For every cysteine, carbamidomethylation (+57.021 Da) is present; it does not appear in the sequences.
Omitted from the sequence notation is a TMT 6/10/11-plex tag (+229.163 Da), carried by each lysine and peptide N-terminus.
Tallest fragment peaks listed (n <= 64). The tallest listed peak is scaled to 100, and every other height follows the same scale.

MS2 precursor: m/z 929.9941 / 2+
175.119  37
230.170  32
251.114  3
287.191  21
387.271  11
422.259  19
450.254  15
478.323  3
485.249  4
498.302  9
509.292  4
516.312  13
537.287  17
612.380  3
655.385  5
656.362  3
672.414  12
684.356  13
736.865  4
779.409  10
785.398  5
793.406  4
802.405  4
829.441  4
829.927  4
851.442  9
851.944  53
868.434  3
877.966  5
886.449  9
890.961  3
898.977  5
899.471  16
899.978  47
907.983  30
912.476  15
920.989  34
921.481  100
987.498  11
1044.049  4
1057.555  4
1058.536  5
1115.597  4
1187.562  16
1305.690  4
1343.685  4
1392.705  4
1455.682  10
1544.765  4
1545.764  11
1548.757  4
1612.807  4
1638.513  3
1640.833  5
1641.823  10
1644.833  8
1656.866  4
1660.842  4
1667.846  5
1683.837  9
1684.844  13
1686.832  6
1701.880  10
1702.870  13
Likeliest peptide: GYSFTTTAEREIVR (confidence 99%)
Chemical formula: C79[13C]4H132N21[15N]O26
Theoretical neutral mass: 1857.9788 Da
Intensity explained: 55%
Bonds covered: 13 of 13
Measured neutral mass: 1857.974 Da
Residues the ladder does not order: none
What each peak is: 175.12: y1, 230.17: intact tag, 287.19: b1, 387.27: y3, 422.26: a2, 450.25: b2, 498.30: y4-H2O, 509.29: a3, 516.31: y4, 537.29: b3, 655.39: y5-NH3, 656.36: a4, 672.41: y5, 684.36: b4, 736.87: b11^2, 785.40: b5, 793.41: b12^2, 868.43: b6-H2O, 886.45: b6, 920.99: parent-H2O^2, 921.48: parent-NH3^2, 987.50: b7, 1057.56: y9-NH3, 1058.54: b8, 1305.69: y11-NH3, 1343.69: b10, 1392.71: y12-NH3, 1455.68: b11-NH3, 1667.85: b13-NH3

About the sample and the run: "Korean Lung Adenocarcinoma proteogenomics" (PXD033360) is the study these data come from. The biological material was derived from Homo sapiens. Conditions of this sample: material: lung tissue; clinical group: never-smoker lung adenocarcinoma without EGFR or ALK alteration; extract: tryptic peptides, high-pH reversed-phase fraction, global proteome; fraction: 14. Peptides were generated by digestion with trypsin. Instrument: Q Exactive (fragmentation by HCD).